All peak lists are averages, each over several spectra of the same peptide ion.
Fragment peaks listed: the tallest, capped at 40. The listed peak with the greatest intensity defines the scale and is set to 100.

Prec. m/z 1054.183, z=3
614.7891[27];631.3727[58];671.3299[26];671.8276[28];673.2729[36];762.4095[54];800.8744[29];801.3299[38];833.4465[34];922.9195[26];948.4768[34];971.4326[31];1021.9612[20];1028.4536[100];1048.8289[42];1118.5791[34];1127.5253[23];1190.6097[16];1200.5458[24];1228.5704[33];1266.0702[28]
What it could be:
1. KLEFLMADAVAQGADC[+57.0215]VITVGGIQSNHC[+57.0215]R (0.90)
Modifications: carbamidomethylation on C16 and carbamidomethylation on C28
Elemental formula: C133H218N40O43S3
Calculated monoisotopic mass: 3159.5264 Da
Matched intensity: 82%
Cleavages seen: 13 of 28
Identified fragments:
614.7891[27] "y11++";631.3727[58] "b5";671.3299[26] "y12++";671.8276[28] "y12++ M+1";673.2729[36] "y5";762.4095[54] "b6";800.8744[29] "y14++";801.3299[38] "y6";833.4465[34] "b7";922.9195[26] "?";948.4768[34] "b8";971.4326[31] "y8";1021.9612[20] "y19++";1028.4536[100] "y9";1048.8289[42] "?";1118.5791[34] "b10";1127.5253[23] "y10";1190.6097[16] "?";1200.5458[24] "?";1228.5704[33] "y11";1266.0702[28] "?"

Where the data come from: The biological source of the sample is Zea mays. The technique used to fragment the peptides was CID.